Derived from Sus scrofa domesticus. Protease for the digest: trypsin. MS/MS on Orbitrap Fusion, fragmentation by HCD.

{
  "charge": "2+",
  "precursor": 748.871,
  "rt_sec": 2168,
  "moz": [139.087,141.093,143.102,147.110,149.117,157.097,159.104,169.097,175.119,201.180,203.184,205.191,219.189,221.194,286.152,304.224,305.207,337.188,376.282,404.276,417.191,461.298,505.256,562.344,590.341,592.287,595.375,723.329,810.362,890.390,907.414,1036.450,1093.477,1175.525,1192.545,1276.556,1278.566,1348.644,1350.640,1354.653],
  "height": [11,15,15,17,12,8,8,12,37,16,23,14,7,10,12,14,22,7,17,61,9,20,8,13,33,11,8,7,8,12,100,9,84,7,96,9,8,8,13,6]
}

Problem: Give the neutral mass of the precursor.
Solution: The expression (m/z − 1.00728) × 2 evaluates to 1495.727 Da.

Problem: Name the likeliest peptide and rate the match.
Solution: [iTRAQ8plex]-VGEPSMSAMQR (0.99)

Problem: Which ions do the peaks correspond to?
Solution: 907.414 -> y8, 1093.477 -> y10, 404.276 -> b1, 175.119 -> y1, 590.341 -> b3, 461.298 -> b2, 376.282 -> a1, 562.344 -> a3, 890.390 -> y8-17, 286.152 -> y2-17, 592.287 -> y5, 1036.450 -> y9, 417.191 -> y3-17, 505.256 -> y4, 810.362 -> y7, 723.329 -> y6

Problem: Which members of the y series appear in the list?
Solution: y1, y4, y5, y6, y7, y8, y9 and y10.

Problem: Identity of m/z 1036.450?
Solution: The peak at m/z 1036.450 is y9: the last 9 residues (EPSMSAMQR), charge 1+.

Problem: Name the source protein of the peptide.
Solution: Actinin alpha 3 (ACTN3, A0A5G2QU26), residues 318 to 328 (shared; other genes: 15).

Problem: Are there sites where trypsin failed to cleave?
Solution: No missed sites.